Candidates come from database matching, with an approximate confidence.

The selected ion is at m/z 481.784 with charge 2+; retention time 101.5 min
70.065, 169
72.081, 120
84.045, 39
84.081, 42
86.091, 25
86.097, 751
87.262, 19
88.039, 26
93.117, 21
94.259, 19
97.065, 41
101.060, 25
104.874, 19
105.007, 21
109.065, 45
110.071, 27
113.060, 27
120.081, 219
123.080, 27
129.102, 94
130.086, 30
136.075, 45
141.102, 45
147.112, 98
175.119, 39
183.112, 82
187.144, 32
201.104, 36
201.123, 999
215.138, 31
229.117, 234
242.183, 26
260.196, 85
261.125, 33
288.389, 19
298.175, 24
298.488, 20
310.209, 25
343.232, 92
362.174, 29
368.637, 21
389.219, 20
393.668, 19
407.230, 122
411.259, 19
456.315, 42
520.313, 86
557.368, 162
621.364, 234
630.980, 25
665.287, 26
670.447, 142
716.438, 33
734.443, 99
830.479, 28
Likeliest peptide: DLLTIM[Oxidation]LK
Confidence: near certain
Alternatives: nothing close
Mods: oxidation on M6
Theoretical neutral mass: 961.5518 Da
Protein: CAPNN (MEDL_14116, A0A8S3QR75)
Location: 138-145
Order not fixed by the main ion series: D1-L2
Peak labels:
70.065, 169 unassigned
72.081, 120 unassigned
84.045, 39 unassigned
84.081, 42 immonium K-NH3
86.091, 25 unassigned
86.097, 751 immonium L/I
87.262, 19 unassigned
88.039, 26 a1
93.117, 21 unassigned
94.259, 19 unassigned
97.065, 41 unassigned
101.060, 25 unassigned
104.874, 19 unassigned
105.007, 21 unassigned
109.065, 45 unassigned
110.071, 27 unassigned
113.060, 27 unassigned
120.081, 219 unassigned
123.080, 27 unassigned
129.102, 94 y1-H2O
130.086, 30 y1-NH3
136.075, 45 unassigned
141.102, 45 unassigned
147.112, 98 y1
175.119, 39 unassigned
183.112, 82 unassigned
187.144, 32 int(LT-CO)
201.104, 36 unassigned
201.123, 999 a2
215.138, 31 int(LT)
229.117, 234 b2
242.183, 26 y2-H2O
260.196, 85 y2
261.125, 33 int(IM[Oxidation])
288.389, 19 unassigned
298.175, 24 unassigned
298.488, 20 unassigned
310.209, 25 unassigned
343.232, 92 y3-CH4SO
362.174, 29 int(TIM[Oxidation])
368.637, 21 unassigned
389.219, 20 y3-H2O
393.668, 19 unassigned
407.230, 122 y3
411.259, 19 unassigned
456.315, 42 y4-CH4SO
520.313, 86 y4
557.368, 162 unassigned
621.364, 234 y5
630.980, 25 unassigned
665.287, 26 unassigned
670.447, 142 y6-CH4SO
716.438, 33 y6-H2O
734.443, 99 y6
830.479, 28 unassigned

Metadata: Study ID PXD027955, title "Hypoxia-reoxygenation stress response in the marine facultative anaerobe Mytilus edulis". Species sampled: Mytilus edulis. Recorded for this sample: material: digestive gland mitochondria; extract: phosphoprotein enrichment; treatment: normoxic control. Digestion: trypsin. The experiment used Q Exactive as its mass spectrometer.